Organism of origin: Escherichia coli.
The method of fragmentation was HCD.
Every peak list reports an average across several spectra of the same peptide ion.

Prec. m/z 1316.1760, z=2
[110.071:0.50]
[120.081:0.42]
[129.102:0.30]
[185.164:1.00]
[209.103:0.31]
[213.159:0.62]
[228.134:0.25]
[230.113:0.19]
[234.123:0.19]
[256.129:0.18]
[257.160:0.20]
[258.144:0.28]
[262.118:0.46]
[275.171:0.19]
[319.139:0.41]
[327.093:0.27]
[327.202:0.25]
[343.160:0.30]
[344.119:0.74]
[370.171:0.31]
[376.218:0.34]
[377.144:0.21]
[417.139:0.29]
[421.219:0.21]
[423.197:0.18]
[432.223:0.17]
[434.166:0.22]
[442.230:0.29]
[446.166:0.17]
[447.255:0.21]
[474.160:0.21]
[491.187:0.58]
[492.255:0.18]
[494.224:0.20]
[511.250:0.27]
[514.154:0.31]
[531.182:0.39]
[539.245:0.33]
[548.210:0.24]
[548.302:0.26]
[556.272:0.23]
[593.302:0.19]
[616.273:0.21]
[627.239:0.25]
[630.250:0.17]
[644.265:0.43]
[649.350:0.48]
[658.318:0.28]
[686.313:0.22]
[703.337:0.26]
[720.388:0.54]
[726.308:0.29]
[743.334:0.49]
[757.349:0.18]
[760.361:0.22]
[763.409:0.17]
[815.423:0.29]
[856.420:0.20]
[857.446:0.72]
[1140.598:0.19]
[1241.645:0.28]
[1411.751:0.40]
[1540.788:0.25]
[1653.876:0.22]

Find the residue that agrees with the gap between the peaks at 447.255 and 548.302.
That is a gap of 101.047, so it matches threonine (T) (residue mass 101.048).

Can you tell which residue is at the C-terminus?
The residue is lysine (K).

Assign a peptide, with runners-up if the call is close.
{"VINDNFGIIEGLM[Carbamidomethyl]TTVHATTATQK": 0.95}

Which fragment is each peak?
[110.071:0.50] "immonium H"
[120.081:0.42] "immonium F"
[129.102:0.30] "y1-H2O"
[185.164:1.00] "a2"
[209.103:0.31] "int(HA)"
[213.159:0.62] "b2"
[228.134:0.25] "int(IN)"
[230.113:0.19] "int(TQ)"
[234.123:0.19] "int(NF-CO)"
[256.129:0.18] "unknown"
[257.160:0.20] "y2-H2O"
[258.144:0.28] "y2-NH3"
[262.118:0.46] "int(NF)"
[275.171:0.19] "y2"
[319.139:0.41] "int(NFG)"
[327.093:0.27] "unknown"
[327.202:0.25] "b3"
[343.160:0.30] "int(IND)"
[344.119:0.74] "int(NDN)"
[370.171:0.31] "unknown"
[376.218:0.34] "y3"
[377.144:0.21] "int(DNF)"
[417.139:0.29] "unknown"
[421.219:0.21] "unknown"
[423.197:0.18] "unknown"
[432.223:0.17] "int(NFGI)"
[434.166:0.22] "int(DNFG)"
[442.230:0.29] "b4"
[446.166:0.17] "unknown"
[447.255:0.21] "y4"
[474.160:0.21] "unknown"
[491.187:0.58] "int(NDNF)"
[492.255:0.18] "unknown"
[494.224:0.20] "unknown"
[511.250:0.27] "unknown"
[514.154:0.31] "unknown"
[531.182:0.39] "unknown"
[539.245:0.33] "b5-NH3"
[548.210:0.24] "unknown"
[548.302:0.26] "y5"
[556.272:0.23] "b5"
[593.302:0.19] "unknown"
[616.273:0.21] "unknown"
[627.239:0.25] "unknown"
[630.250:0.17] "unknown"
[644.265:0.43] "unknown"
[649.350:0.48] "y6"
[658.318:0.28] "unknown"
[686.313:0.22] "b6-NH3"
[703.337:0.26] "b6"
[720.388:0.54] "y7"
[726.308:0.29] "unknown"
[743.334:0.49] "b7-NH3"
[757.349:0.18] "unknown"
[760.361:0.22] "b7"
[763.409:0.17] "unknown"
[815.423:0.29] "unknown"
[856.420:0.20] "b8-NH3"
[857.446:0.72] "y8"
[1140.598:0.19] "y11-H2O"
[1241.645:0.28] "unknown"
[1411.751:0.40] "unknown"
[1540.788:0.25] "unknown"
[1653.876:0.22] "unknown"

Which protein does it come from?
Glyceraldehyde-3-phosphate dehydrogenase A (gapA, P0A9B2), residues 161 to 184.

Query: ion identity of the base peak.
m/z 185.164 represents a2, namely the first 2 residues (VI), charge 1+, minus CO.

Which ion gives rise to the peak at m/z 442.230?
m/z 442.230 is due to b4, that is, the first 4 residues (VIND), charge 1+.

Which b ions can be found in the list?
b2, b3, b4, b5, b6 and b7.